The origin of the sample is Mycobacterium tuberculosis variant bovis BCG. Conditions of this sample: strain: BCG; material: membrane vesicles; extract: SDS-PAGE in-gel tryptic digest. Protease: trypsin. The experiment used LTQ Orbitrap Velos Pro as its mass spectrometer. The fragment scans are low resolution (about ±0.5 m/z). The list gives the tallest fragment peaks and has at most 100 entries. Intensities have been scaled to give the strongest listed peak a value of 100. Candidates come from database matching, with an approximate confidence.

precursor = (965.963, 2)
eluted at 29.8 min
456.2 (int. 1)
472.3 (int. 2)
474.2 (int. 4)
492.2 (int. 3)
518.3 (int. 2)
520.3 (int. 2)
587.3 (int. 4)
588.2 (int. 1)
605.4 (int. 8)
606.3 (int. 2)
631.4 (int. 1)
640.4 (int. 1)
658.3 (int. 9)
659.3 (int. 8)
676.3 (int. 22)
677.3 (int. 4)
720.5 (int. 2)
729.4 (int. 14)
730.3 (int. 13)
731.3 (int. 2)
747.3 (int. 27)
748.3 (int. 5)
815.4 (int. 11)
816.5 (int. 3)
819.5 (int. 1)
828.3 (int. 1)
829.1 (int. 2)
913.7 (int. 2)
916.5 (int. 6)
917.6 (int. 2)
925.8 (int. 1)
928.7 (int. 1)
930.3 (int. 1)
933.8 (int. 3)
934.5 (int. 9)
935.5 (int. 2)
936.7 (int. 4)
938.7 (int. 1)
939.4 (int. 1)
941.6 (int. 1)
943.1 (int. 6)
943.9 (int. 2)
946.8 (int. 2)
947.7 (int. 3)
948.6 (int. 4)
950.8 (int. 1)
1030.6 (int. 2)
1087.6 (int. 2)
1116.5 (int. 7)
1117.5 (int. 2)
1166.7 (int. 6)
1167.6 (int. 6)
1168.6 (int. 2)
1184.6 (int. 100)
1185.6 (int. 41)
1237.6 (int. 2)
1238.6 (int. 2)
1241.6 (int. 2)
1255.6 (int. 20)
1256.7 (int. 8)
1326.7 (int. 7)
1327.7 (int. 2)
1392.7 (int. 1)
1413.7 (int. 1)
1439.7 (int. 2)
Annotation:
474.2 → b4-H2O
492.2 → b4
587.3 → b5-H2O
588.2 → b5-H2O 13C
605.4 → b5
606.3 → b5 13C
658.3 → b6-H2O
676.3 → b6
677.3 → b6 13C
729.4 → b7-H2O
747.3 → b7
748.3 → b7 13C
815.4 → y7
916.5 → y8
917.6 → y8 13C
1030.6 → y9
1116.5 → b11
1117.5 → b11 13C
1166.7 → y11-H2O
1167.6 → y11-NH3
1168.6 → y11-NH3 13C
1184.6 → y11
1185.6 → y11 13C
1255.6 → y12
1256.7 → y12 13C
1326.7 → y13
1327.7 → y13 13C
Interpretation: (cam)-SMSELAAPGNTPSLDEVR
Confidence: 60%
Could also be: SMSE(cam)LAAPGNTPSLDEVR, probability 5%; something unlisted, probability 35%
These differ only in where the modification sits.
Measured neutral mass: 1929.911 Da